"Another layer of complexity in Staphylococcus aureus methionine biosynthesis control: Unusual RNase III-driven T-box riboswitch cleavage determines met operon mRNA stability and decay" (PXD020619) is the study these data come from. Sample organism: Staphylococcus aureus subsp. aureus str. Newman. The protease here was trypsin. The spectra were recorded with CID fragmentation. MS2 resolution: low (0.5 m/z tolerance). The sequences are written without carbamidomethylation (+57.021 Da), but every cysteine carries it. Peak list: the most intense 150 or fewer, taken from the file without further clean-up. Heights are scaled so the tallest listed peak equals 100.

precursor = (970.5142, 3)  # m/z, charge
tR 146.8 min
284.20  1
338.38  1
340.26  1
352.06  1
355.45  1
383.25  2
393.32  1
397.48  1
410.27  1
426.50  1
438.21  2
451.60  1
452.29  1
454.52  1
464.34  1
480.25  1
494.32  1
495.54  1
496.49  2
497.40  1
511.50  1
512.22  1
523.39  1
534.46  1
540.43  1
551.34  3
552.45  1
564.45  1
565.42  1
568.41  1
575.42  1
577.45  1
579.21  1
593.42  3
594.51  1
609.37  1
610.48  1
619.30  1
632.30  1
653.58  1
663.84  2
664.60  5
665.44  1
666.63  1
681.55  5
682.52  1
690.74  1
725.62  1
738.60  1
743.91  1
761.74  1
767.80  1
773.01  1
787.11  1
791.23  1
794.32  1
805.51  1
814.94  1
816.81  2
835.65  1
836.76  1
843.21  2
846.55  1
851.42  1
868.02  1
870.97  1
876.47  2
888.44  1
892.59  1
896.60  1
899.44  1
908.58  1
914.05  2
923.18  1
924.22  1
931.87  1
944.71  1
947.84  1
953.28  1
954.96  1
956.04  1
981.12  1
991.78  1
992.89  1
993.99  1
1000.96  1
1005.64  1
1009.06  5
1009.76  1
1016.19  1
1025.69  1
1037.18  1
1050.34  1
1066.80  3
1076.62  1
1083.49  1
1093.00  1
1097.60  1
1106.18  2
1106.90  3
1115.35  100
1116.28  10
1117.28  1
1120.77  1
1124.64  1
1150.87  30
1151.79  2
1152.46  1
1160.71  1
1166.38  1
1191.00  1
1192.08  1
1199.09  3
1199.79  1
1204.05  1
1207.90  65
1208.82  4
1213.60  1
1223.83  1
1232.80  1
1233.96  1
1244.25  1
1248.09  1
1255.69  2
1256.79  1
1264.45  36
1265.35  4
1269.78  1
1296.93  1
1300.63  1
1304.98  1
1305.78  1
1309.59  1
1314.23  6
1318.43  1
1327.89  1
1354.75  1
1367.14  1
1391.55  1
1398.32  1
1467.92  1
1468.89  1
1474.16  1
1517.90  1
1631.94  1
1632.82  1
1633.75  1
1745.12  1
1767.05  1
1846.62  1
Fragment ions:
- y19 2+, 1009.06
- y20 2+, 1066.80
- y21 2+, 1115.35
- y22 2+, 1150.87
- y23 2+, 1207.90
- y24 2+, 1264.45
- y24 3+, 843.21
- y26 3+, 914.05
- b7, 681.55
- y21-H2O 2+, 1106.18
- b6-NH3, 593.42
- b7-NH3, 664.60
- b6-NH3 M+1, 594.51
- b7-NH3 M+1, 665.44
- b7 M+1, 682.52
Top hit: GILVINAPDGNTISATEHTLAMLLSMAR (90%)
Mods: none
Calculated mass: 2908.5150 Da
Mass error: +2.0 ppm
Explained intensity: 68%
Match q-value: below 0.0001
Species: Staphylococcus aureus
Measured neutral mass: 2908.521 Da
Stretches of unproven order: G1-I2, L3-V4, G10-R28